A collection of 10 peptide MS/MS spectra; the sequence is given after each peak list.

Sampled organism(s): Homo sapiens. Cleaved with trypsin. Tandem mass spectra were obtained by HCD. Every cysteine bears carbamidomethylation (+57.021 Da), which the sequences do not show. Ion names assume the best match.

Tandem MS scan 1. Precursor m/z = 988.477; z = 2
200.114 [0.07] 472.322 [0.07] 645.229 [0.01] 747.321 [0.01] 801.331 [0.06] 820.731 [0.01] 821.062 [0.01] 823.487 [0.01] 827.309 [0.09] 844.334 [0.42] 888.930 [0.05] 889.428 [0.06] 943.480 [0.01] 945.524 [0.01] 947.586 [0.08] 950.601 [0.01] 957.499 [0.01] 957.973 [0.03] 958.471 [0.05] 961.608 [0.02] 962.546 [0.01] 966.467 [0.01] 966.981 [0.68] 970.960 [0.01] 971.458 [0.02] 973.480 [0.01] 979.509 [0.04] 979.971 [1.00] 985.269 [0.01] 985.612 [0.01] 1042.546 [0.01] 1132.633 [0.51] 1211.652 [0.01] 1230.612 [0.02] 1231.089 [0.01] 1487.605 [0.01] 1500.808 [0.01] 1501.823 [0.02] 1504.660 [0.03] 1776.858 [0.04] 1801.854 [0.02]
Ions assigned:
472.32 y4
1132.63 y10
1776.86 y16
888.93 y16 2+
200.11 b1
844.33 b7
1504.66 b13
1801.85 b16
827.31 b7-NH3
1487.61 b13-NH3
979.97 parent-NH3 2+
645.23 int(PSANCD)
889.43 y16 2+ 13C
Best match: [Carbamyl]-RPSANCDPFSVTEALIR
Probability correct: 90%
Elemental formula: C83H134N26O28S | Calculated mass: 1974.9582 Da | Taxon: Homo sapiens

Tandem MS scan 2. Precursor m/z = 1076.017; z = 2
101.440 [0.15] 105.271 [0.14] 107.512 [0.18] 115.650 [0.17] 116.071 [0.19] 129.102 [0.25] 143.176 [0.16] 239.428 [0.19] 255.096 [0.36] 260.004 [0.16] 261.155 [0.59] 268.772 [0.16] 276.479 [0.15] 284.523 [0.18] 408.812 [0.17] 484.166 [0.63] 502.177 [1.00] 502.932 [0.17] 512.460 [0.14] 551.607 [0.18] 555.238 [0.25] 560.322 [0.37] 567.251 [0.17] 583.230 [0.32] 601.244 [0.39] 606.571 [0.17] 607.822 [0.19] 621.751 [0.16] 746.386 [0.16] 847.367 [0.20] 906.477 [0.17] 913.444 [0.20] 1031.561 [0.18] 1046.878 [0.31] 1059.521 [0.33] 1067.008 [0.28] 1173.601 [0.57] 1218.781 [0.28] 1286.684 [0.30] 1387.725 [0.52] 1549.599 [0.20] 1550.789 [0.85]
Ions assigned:
261.16 y2
560.32 y4
1173.60 y9
1286.68 y10
1387.73 y11
1550.79 y12
502.18 b5
601.24 b6
129.10 y1-H2O
255.10 b2-H2O
484.17 b5-H2O
583.23 b6-H2O
116.07 a1
1067.01 parent-H2O 2+
Best match: [Acetyl]-TEGDGVYTLNNEKQWINK
Probability correct: 90%
Elemental formula: C94H143N25O33 | Calculated mass: 2150.0280 Da | Taxon: Homo sapiens

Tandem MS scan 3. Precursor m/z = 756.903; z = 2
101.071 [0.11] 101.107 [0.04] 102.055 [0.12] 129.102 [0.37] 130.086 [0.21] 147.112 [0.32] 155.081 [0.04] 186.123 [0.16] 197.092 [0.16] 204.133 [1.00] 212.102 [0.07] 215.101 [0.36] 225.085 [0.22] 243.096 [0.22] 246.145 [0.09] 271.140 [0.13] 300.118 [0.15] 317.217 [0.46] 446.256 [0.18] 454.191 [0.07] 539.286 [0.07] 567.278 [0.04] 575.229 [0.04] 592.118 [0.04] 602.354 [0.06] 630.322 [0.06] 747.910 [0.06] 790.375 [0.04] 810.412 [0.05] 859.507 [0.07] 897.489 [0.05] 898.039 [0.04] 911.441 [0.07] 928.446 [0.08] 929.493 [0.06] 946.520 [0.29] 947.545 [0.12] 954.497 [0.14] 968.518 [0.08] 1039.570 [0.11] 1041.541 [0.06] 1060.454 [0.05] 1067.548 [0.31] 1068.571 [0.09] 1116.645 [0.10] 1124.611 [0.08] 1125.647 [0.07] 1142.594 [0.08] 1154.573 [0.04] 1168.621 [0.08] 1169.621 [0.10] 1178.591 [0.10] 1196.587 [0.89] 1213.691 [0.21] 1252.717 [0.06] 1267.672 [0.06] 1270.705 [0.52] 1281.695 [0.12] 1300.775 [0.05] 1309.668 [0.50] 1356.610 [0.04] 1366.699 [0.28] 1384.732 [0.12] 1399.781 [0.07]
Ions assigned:
147.11 y1
204.13 y2
317.22 y3
446.26 y4
602.35 y6
859.51 y8
946.52 y9
1116.65 y11
1213.69 y12
1270.71 y13
1399.78 y14
243.10 b2
300.12 b3
454.19 b5
567.28 b6
810.41 b8
911.44 b9
1067.55 b11
1196.59 b12
1309.67 b13
1366.70 b14
129.10 y1-H2O
130.09 y1-NH3
186.12 y2-H2O
929.49 y9-NH3
1252.72 y13-H2O
225.09 b2-H2O
1178.59 b12-H2O
215.10 a2
747.91 parent-H2O 2+
155.08 int(GP)
212.10 int(GPG)
101.11 immonium K
102.06 immonium E
Best match: [Acetyl]-AEGPGLSRTGVELGK
Probability correct: 99%
Elemental formula: C64H109N19O23 | Calculated mass: 1511.7944 Da | Taxon: Homo sapiens

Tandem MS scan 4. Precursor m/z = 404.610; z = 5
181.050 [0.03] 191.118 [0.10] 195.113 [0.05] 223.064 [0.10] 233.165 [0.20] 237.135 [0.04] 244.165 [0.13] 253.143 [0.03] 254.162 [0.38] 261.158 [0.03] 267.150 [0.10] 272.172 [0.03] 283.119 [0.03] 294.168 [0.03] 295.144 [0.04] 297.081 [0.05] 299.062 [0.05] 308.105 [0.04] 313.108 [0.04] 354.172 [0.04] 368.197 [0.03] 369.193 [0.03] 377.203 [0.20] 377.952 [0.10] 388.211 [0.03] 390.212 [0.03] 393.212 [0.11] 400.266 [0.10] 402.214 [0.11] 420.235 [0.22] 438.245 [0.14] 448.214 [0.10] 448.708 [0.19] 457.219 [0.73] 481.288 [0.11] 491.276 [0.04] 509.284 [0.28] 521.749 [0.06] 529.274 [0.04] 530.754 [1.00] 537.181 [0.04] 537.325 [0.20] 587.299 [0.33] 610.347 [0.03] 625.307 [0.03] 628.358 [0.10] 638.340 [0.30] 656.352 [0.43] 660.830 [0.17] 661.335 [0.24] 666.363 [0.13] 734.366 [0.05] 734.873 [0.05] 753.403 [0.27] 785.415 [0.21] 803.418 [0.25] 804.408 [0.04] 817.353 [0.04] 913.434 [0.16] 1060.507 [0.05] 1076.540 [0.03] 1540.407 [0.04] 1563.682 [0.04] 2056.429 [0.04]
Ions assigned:
244.17 y2
400.27 y3
537.33 y4
666.36 y5
753.40 y6
377.20 y6 2+
913.43 y7
457.22 y7 2+
1060.51 y8
530.75 y8 2+
354.17 y8 3+
587.30 y9 2+
660.83 y10 2+
734.37 y11 2+
368.20 y6-H2O 2+
448.21 y7-H2O 2+
448.71 y7-NH3 2+
521.75 y8-H2O 2+
195.11 int(PP)
233.17 int(FL-CO)
254.16 int(RP)
261.16 int(FL)
267.15 int(FF-CO)
294.17 int(HR)
295.14 int(FF)
308.11 int(FC)
661.34 y10 2+ 13C
734.87 y11 2+ 13C
Best match: [Carbamyl]-RPPSAFFLFCSEHRPK
Probability correct: 90%
Elemental formula: C92H135N27O23S | Calculated mass: 2017.9945 Da | Taxon: Homo sapiens

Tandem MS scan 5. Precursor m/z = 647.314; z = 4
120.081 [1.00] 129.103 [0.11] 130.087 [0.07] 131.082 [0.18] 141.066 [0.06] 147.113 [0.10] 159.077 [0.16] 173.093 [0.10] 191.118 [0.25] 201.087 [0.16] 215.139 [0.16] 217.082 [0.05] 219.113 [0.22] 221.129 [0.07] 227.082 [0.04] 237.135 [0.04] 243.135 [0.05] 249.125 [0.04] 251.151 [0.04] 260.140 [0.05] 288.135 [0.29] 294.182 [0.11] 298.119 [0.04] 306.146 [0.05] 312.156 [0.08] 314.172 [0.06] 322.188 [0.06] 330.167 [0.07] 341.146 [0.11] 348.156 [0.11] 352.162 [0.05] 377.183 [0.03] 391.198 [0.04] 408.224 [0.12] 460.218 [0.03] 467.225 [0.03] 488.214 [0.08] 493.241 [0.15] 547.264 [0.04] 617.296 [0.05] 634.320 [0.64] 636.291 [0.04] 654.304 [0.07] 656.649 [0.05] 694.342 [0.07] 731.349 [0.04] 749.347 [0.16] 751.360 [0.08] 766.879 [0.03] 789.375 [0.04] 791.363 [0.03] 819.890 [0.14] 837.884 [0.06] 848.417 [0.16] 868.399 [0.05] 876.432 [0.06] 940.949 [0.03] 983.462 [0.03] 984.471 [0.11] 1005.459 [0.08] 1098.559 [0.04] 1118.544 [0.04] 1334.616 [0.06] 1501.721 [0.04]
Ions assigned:
147.11 y1
294.18 y2
408.22 y3
634.32 y5
749.35 y6
848.42 y7
493.24 y8 2+
1098.56 y9
1501.72 y12
751.36 y12 2+
819.89 y13 2+
876.43 y14 2+
940.95 y15 2+
984.47 y16 2+
656.65 y16 3+
694.34 y17 3+
159.08 b2
306.15 b3
377.18 b4
129.10 y1-H2O
130.09 y1-NH3
391.20 y3-NH3
617.30 y5-NH3
141.07 b2-H2O
288.14 b3-H2O
488.21 b5-H2O
131.08 a2
173.09 int(AQ[Deamidated]-CO)
191.12 int(FA-CO)
201.09 int(AQ[Deamidated])
215.14 int(Q[Deamidated]L-CO)
217.08 int(SE)
219.11 int(FA)
221.13 int(TF-CO)
237.14 int(HV)
243.14 int(Q[Deamidated]L)
249.13 int(TF)
251.15 int(LH)
312.16 int(VDP)
314.17 int(AQ[Deamidated]L)
330.17 int(Q[Deamidated]LS)
341.15 int(PEN)
348.16 int(FAQ[Deamidated])
352.16 int(HVD)
467.23 int(SELH)
120.08 immonium F
Best match: GTFAQ[Deamidated]LSELHCDKLHVDPENFK
Probability correct: 90%
Alternative assignments: GTFAQLSELHCDKLHVDPENFK via the M+1 peak, probability 10%
Deamidation and a 13C precursor both add about 1 Da.
Elemental formula: C114H172N30O37S | Calculated mass: 2585.2220 Da

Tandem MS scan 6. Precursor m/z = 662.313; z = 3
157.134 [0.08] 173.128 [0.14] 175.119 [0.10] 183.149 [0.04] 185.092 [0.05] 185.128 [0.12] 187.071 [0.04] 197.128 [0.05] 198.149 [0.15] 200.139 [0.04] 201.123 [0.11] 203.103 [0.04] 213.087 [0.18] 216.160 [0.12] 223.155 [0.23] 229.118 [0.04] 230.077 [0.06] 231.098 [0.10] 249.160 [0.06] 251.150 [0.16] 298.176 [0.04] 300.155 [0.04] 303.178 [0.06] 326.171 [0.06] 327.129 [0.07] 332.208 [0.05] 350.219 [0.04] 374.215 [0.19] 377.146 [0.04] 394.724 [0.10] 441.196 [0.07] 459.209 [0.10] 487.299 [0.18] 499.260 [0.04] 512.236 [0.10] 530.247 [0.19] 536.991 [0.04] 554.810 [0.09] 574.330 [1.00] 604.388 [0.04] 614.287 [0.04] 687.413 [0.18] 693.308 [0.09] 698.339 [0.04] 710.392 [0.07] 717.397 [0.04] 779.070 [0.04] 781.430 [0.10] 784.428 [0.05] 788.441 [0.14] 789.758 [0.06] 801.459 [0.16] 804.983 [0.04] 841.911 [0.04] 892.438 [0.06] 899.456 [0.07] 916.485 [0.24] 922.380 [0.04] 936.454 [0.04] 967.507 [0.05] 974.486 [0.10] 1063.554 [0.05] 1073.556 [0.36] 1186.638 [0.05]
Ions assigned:
175.12 y1
303.18 y2
374.22 y3
487.30 y4
574.33 y5
687.41 y6
801.46 y7
916.49 y8
1063.55 y9
231.10 b2
459.21 b4
530.25 b5
693.31 b6
922.38 b8
784.43 y7-NH3
899.46 y8-NH3
213.09 b2-H2O
326.17 b3-H2O
441.20 b4-H2O
512.24 b5-H2O
203.10 a2
157.13 int(LA-CO)
173.13 int(SI-CO)
185.13 int(LA)
187.07 int(DA)
201.12 int(SI)
229.12 int(ID)
230.08 int(DN)
300.16 int(IDA)
377.15 int(DNF)
Best match: [Acetyl]-TSIDAYDNFDNISLAQR
Probability correct: 99%
Elemental formula: C85H129N23O32 | Calculated mass: 1983.9174 Da | Taxon: Homo sapiens

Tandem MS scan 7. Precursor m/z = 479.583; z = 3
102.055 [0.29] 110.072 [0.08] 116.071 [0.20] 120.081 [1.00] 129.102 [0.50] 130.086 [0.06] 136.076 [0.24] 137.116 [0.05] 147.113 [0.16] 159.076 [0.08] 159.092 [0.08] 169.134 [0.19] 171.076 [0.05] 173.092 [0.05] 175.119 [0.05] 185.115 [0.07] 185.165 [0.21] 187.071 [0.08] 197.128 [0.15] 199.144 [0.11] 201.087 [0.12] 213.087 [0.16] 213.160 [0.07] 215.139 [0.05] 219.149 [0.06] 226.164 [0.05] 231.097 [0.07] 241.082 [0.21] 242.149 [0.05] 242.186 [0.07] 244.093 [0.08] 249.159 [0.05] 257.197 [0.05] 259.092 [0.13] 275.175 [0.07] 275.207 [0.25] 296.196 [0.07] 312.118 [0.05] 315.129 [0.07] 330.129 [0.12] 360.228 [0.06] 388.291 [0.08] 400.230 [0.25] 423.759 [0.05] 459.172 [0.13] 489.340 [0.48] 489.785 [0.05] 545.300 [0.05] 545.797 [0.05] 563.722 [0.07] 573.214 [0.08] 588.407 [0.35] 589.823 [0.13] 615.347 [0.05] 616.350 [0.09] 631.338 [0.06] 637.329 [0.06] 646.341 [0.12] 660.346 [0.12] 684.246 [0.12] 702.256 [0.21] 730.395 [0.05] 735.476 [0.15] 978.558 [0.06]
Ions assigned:
147.11 y1
275.21 y2
388.29 y3
489.34 y4
588.41 y5
735.48 y6
978.56 y8
489.79 y8 2+
589.82 y10 2+
129.10 y1-H2O
130.09 y1-NH3
257.20 y2-H2O
423.76 y7-H2O 2+
545.30 y9-H2O 2+
545.80 y9-NH3 2+
315.13 int(NAE)
102.06 immonium E
120.08 immonium F
Best match: [Carbamyl]-TNAENEFVTIKK
Probability correct: 90%
Elemental formula: C62H101N17O22 | Calculated mass: 1435.7307 Da | Taxon: Homo sapiens

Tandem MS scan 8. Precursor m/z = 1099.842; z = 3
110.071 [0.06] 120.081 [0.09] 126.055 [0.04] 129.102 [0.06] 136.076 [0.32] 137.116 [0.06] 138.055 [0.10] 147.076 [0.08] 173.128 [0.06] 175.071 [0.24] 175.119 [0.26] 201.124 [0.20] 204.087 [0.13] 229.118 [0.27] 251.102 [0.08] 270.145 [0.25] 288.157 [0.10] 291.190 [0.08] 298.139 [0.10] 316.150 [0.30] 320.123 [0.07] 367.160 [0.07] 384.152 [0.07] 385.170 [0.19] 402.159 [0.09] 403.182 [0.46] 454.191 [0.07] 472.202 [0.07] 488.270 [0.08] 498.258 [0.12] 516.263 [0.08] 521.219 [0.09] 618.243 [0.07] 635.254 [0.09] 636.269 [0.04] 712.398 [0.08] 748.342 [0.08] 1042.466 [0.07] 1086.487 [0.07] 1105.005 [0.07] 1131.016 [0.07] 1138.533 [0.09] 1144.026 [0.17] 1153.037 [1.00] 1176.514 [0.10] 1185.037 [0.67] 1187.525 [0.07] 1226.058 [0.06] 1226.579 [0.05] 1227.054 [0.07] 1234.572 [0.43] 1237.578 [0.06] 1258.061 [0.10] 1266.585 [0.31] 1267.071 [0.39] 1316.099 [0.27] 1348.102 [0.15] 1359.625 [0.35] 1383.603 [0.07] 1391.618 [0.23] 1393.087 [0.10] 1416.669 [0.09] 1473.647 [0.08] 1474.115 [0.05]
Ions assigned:
175.12 y1
1042.47 y19 2+
1185.04 y22 2+
1348.10 y24 2+
1391.62 y25 2+
175.07 b2
288.16 b3
403.18 b4
516.26 b5
1153.04 y22-CH4SO 2+
1176.51 y22-NH3 2+
1258.06 y23-NH3 2+
1316.10 y24-CH4SO 2+
1359.63 y25-CH4SO 2+
270.15 b3-H2O
385.17 b4-H2O
498.26 b5-H2O
147.08 a2
488.27 a5
298.14 int(SLD-H2O)
316.15 int(SLD)
120.08 immonium F
136.08 immonium Y
Best match: SSLDLSYYPTSSSTSFM[Oxidation]SSSSSSSSWLTRR
Probability correct: 90%
Elemental formula: C139H213N37O54S | Calculated mass: 3296.4779 Da | Taxon: Homo sapiens

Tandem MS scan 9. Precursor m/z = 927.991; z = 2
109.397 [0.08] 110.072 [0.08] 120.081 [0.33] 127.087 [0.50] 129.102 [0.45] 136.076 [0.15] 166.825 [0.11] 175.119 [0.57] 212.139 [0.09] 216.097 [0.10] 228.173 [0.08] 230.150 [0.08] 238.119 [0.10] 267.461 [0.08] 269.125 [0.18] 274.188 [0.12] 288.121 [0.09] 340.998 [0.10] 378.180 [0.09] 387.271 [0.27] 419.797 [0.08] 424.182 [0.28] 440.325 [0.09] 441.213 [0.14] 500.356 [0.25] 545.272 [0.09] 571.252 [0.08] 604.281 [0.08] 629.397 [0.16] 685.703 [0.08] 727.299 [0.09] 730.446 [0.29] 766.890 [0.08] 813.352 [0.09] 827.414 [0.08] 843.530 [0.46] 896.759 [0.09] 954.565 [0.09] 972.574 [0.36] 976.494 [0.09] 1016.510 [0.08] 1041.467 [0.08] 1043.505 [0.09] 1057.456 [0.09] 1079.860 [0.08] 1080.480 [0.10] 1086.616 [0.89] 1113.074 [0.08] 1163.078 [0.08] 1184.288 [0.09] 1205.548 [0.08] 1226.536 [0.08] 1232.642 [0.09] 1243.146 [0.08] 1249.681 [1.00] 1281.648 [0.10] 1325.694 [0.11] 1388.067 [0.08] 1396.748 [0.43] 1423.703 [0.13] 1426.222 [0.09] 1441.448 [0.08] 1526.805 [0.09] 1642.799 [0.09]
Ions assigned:
175.12 y1
274.19 y2
387.27 y3
500.36 y4
629.40 y5
730.45 y6
843.53 y7
972.57 y8
1086.62 y9
1249.68 y10
1396.75 y11
954.57 y8-H2O
1232.64 y10-NH3
441.21 b4-H2O
212.14 int(TK-H2O)
230.15 int(TK)
120.08 immonium F
136.08 immonium Y
Best match: [Carbamyl]-EGTKFYNELTEILVR
Probability correct: 85%
Alternative assignments: EGTK[Carbamyl]FYNELTEILVR, probability 15%
The fragments leave the site open.
Elemental formula: C83H131N21O27 | Calculated mass: 1853.9523 Da | Taxon: Homo sapiens

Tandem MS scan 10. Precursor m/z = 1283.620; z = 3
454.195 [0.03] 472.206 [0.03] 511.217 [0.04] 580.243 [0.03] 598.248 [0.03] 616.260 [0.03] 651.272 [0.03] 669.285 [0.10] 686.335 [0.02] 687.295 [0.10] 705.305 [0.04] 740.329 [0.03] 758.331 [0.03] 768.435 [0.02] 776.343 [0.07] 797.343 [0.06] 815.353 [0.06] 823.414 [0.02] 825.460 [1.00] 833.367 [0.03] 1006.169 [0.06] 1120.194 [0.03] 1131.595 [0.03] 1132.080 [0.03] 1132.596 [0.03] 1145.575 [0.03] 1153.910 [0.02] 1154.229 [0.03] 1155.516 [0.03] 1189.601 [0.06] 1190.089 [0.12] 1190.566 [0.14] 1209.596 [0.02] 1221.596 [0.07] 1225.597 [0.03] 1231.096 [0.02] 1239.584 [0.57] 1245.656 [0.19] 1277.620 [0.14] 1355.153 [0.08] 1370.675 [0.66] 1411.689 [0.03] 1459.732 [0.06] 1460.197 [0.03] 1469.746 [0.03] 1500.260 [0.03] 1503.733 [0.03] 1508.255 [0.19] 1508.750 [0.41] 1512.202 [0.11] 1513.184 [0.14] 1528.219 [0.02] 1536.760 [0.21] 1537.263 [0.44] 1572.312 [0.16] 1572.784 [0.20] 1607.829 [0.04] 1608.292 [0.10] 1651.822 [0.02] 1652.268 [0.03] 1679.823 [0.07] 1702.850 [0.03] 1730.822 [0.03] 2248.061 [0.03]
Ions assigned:
825.46 y9
1370.68 y14
1469.75 y15
1132.08 y23 2+
1189.60 y24 2+
1355.15 y27 2+
1411.69 y28 2+
1460.20 y29 2+
1508.75 y30 2+
1537.26 y31 2+
1572.78 y32 2+
1608.29 y33 2+
1651.82 y34 2+
1730.82 y36 2+
1221.60 y38 3+
705.31 b8
776.34 b9
833.37 b10
1190.57 b25 2+
1528.22 y31-H2O 2+
472.21 b5-H2O
616.26 b7-H2O
687.30 b8-H2O
758.33 b9-H2O
815.35 b10-H2O
1209.60 b14-H2O
1231.10 b26-H2O 2+
1277.62 parent-H2O 3+
Best match: ADTTTGSAAGPPLSEDDKLQ[Deamidated]GAASHVPEGFDPTGPAGLGR
Probability correct: 85%
Elemental formula: C163H254N46O62 | Calculated mass: 3847.8137 Da | Taxon: Homo sapiens